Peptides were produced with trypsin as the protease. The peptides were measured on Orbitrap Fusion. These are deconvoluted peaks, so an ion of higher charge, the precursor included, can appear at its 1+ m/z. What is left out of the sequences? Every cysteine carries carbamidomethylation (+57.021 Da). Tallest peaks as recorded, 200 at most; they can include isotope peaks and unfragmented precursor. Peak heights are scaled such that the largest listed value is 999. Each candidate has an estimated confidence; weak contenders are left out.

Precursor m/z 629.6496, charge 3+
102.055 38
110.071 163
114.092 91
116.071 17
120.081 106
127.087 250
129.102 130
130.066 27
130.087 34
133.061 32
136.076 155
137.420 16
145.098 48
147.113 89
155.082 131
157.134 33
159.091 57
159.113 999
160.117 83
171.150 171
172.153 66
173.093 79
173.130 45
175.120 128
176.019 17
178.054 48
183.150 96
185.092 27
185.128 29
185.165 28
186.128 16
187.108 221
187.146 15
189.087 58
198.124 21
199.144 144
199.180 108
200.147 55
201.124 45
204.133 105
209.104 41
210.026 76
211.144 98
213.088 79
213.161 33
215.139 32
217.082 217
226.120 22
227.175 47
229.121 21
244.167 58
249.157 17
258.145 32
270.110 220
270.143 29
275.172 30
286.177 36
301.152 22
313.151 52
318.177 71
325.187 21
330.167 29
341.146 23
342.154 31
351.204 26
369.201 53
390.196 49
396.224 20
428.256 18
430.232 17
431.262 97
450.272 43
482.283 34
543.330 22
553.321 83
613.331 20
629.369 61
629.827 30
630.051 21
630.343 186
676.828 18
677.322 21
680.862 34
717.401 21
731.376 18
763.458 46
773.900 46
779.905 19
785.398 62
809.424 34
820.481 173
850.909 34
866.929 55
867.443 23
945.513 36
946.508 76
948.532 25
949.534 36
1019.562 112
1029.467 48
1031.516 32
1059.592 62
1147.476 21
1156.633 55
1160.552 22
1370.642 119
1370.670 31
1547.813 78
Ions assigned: 175.120 is y1, 369.201 is y3, 482.283 is y4, 553.321 is y5, 763.458 is y7, 820.481 is y8, 948.532 is y9, 1019.562 is y10, 1156.633 is y11, 680.862 is y13++, 773.900 is y14++, 809.424 is y15++, 866.929 is y16++, 155.082 is b2, 270.110 is b3, 341.146 is b4, 325.187 is y6-NH3++, 127.087 is a2, 313.151 is a4, 342.154 is internal GFH, 396.224 is internal QGPI, 110.071 is H immonium, 120.081 is F immonium, 159.091 is W immonium
Ranked matches:
1. GPDAWGFHAQGPIALGHR - 0.99
PTMs: none
Elemental formula: C86H123N27O22
Calculated mass: 1885.9336 Da
Precursor mass error: -3.5 ppm
Cleavages seen: 13 of 17
Residues whose order the peaks leave open: G1-P2, G6-F7, P12-I13, G16-H17